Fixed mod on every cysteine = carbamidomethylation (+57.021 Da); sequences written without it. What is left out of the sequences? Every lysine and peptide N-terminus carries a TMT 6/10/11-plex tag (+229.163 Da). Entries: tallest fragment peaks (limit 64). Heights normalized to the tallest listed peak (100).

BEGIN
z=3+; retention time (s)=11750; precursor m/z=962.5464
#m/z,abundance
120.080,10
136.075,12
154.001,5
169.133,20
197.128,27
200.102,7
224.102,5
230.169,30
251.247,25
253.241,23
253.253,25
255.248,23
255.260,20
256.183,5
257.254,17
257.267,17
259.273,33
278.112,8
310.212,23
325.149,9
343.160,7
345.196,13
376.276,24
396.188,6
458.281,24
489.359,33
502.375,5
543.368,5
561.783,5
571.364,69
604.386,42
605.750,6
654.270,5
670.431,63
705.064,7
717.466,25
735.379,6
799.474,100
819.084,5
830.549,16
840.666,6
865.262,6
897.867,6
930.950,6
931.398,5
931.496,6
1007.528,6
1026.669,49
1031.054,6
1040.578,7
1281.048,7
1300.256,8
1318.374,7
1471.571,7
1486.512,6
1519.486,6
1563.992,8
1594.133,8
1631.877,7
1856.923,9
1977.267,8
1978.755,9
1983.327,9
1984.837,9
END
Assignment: DLLVEPSGTAQEYNIPVLIDLK - 0.99
Modified residues: only the fixed ones
Molecular formula: C126[13C]8H219N27[15N]2O40
Error: -1.0 ppm
Explained intensity: 59%
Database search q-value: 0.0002
Source protein: CD109 antigen (MGAL_10B025419, A0A8B6DG16)
Protein positions: 910-931
Species: Mytilus galloprovincialis
Residues the ladder does not order: P6-G8, T9-I15, P16-V17
Annotated peaks:
799.474 → b5
571.364 → b3
670.431 → b4
1026.669 → y7
604.386 → y3
489.359 → y2
230.169 → intact tag
197.128 → internal-PV
717.466 → y4
376.276 → y1
458.281 → b2
310.212 → internal-IPV
169.133 → internal-PV-CO
830.549 → y5
345.196 → b1
136.075 → immonium Y
278.112 → internal-YN
1040.578 → b8
343.160 → internal-PSGT
200.102 → internal-AQ
543.368 → a3

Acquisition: Sampled organism(s): Mytilus galloprovincialis. Sample conditions: material: oocytes; multiplexed conditions: seawater control, DMSO 1.5 M, ethylene glycol 1.5 M, each cryoprotectant with flash freezing or monitored slow freezing; fraction: 5. The protease here was trypsin. The mass spectrometer used for acquisition was LTQ Orbitrap Elite.